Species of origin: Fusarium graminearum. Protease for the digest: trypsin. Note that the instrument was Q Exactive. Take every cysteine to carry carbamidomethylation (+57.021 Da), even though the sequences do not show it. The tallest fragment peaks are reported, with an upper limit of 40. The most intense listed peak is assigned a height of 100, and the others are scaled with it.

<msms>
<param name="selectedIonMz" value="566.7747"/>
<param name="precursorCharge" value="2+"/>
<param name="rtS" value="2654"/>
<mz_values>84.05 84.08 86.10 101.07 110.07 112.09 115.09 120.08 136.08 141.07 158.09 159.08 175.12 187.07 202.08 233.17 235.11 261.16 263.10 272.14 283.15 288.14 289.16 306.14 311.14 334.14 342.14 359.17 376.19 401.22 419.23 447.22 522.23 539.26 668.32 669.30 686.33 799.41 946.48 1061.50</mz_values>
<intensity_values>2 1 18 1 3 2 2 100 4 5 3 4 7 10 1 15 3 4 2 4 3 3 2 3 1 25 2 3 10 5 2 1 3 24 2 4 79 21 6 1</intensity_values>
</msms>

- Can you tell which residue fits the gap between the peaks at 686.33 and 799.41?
  Spacing 113.08 -> leucine or isoleucine (L/I), residue mass 113.08.

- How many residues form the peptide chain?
  Residues: 9.

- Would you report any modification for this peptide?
  No modifications to list.

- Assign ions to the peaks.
  y1 at 175.12; y2 at 289.16; y3 at 376.19; y4 at 539.26; y5 at 686.33; y6 at 799.41; y7 at 946.48; y8 at 1061.50; b2 at 187.07; b3 at 334.14; b4 at 447.22; y1-17 at 158.09; y2-17 at 272.14; y3-17 at 359.17; y4-17 at 522.23; y5-18 at 668.32; y5-17 at 669.30; a2 at 159.08; a3 at 306.14; a4 at 419.23; internal SN at 202.08; internal FI-28 at 233.17; internal DF-28 at 235.11; internal FI at 261.16; internal DF at 263.10; internal FY-28 at 283.15; internal FY at 311.14; Imm-L/I at 86.10; Imm-R-17 at 112.09; Imm-F at 120.08; Imm-Y at 136.08

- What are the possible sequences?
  {"ADFIFYSNR": "99%"}